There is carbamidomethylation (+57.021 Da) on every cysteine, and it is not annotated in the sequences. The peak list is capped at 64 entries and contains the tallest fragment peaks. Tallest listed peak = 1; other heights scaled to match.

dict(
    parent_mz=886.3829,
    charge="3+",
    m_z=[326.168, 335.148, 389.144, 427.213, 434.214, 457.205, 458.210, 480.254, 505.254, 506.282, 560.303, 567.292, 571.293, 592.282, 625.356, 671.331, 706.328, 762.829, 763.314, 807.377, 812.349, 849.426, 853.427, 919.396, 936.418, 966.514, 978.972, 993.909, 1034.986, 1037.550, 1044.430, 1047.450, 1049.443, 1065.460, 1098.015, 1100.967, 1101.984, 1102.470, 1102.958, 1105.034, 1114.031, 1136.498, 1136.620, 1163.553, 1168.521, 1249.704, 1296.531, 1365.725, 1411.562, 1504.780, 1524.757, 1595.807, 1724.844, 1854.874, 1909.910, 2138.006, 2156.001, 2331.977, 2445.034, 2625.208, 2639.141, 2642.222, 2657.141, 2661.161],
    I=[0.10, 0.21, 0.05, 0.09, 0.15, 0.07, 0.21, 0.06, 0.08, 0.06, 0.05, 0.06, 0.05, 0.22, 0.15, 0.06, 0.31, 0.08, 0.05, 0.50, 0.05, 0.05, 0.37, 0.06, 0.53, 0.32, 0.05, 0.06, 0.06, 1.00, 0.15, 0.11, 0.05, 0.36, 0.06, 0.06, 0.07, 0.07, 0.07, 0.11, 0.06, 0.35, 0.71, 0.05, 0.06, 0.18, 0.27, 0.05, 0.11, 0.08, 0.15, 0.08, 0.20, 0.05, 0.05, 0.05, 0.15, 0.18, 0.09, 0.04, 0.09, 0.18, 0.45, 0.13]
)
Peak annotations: 480.254 -> y3, 567.292 -> y4, 993.909 -> y15^2, 1044.430 -> y16^2, 1100.967 -> y17^2, 2331.977 -> y18, 2445.034 -> y19, 326.168 -> b3, 457.205 -> b4, 671.331 -> b6, 1065.460 -> y8-H2O, 2657.141 -> precursor
Shortlist:
1. DPLMLTCGHNFCQDCIQSFWK | high
Modifications: only the fixed ones
Chemical formula: C115H169N31O34S4
Share of listed intensity explained: 17%
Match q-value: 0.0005
Taxon: Mus musculus
Order not shown by the fragments: D1-P2, C7-Q17, F19-K21

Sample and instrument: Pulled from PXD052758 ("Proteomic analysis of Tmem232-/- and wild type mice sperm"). Species sampled: Mus musculus. Recorded for this sample: material: sperm from caudal epididymis; time: 8 weeks old; multiplexed genotypes: Tmem232 knockout and wild type. The digestion used trypsin. Source instrument: timsTOF Pro. These are deconvoluted peaks, so an ion of higher charge, the precursor included, can appear at its 1+ m/z.